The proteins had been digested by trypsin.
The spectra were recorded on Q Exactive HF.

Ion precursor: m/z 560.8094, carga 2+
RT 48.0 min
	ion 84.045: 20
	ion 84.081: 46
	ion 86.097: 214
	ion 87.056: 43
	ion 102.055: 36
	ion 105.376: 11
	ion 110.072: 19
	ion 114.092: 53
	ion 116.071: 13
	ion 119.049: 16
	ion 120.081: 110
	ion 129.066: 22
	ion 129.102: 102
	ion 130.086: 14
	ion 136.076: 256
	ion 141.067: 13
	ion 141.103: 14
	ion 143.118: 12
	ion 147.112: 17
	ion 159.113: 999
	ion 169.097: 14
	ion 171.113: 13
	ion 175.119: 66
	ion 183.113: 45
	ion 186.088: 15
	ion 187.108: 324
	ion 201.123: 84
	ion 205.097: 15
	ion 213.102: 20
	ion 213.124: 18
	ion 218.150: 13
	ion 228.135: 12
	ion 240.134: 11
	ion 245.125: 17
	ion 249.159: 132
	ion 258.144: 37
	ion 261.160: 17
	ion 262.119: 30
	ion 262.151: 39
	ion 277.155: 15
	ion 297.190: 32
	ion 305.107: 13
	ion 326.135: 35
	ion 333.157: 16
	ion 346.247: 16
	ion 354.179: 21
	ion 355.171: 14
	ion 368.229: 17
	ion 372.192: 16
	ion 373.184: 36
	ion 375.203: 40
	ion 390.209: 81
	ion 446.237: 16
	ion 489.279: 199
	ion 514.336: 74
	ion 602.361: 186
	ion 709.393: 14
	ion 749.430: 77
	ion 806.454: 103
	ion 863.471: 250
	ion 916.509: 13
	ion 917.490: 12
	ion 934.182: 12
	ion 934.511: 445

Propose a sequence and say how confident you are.
SVAGGFLVQSR 99%

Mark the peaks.
imm(Q-NH3) (84.045), imm(L/I) (86.097), imm(F) (120.081), internal AG (129.066), internal VA-CO (143.118), a2 (159.113), b2-H2O (169.097), internal VA (171.113), y1 (175.119), internal AGG (186.088), b2 (187.108), internal GF (205.097), internal VQ (228.135), b3-H2O (240.134), y2-NH3 (245.125), b3 (258.144), internal FL (261.160), internal GGF (262.119), y2 (262.151), internal AGGF (333.157), b5-H2O (354.179), b5 (372.192), y3-NH3 (373.184), internal GGFL (375.203), y3 (390.209), y4 (489.279), y5 (602.361), y6 (749.430), y7 (806.454), y8 (863.471), y9-H2O (916.509), y9-NH3 (917.490), y9 (934.511)